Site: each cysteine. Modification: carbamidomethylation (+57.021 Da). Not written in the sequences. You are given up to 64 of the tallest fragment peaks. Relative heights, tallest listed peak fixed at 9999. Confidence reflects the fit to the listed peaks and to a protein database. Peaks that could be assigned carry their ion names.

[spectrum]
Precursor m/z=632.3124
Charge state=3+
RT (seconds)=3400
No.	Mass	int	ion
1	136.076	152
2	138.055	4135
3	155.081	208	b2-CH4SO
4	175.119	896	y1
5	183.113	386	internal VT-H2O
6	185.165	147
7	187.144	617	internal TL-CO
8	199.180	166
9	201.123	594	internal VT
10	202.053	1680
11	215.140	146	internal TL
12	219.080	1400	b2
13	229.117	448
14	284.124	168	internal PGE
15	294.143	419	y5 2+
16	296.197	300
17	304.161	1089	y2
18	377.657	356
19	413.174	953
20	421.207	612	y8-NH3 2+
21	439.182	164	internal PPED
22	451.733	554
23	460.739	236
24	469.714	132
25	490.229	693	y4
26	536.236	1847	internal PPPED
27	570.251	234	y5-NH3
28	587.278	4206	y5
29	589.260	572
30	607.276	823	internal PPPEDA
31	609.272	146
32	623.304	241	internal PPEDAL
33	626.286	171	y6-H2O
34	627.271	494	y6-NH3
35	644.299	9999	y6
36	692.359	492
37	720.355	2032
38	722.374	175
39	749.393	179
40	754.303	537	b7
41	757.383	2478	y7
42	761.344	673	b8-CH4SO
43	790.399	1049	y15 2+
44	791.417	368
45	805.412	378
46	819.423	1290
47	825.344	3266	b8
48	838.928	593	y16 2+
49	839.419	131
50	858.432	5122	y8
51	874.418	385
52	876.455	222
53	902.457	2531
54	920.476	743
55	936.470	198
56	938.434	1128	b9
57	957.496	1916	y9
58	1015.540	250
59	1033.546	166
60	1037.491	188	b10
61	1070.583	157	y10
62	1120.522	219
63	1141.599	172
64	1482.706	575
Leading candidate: AM(ox)PPPEDALVTLGPGEER (prob. 99%)
Modifications: oxidation on M2
Elemental formula: C81H131N21O29S
Calculated monoisotopic mass: 1893.9142 Da
Precursor mass error: +0.6 ppm
Matched intensity: 67%
Bond coverage: 12 of 17
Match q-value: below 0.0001
Neutral mass: 1893.915 Da

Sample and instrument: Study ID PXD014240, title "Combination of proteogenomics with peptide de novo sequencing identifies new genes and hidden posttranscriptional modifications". Species of origin: Sordaria macrospora. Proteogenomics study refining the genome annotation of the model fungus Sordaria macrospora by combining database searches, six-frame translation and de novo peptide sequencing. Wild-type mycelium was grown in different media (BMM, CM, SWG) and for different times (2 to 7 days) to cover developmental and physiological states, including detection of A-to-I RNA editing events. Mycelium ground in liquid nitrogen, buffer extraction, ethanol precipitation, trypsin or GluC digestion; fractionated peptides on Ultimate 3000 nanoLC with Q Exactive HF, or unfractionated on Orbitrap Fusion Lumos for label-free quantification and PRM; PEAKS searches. Conditions of this sample: strain: R19027 (wild type); genotype: wild type; genome: PRJNA391581; material: mycelium; time: 7 days; medium: BMM liquid medium; method: trypsin digestion, pH 8. Digestion: trypsin.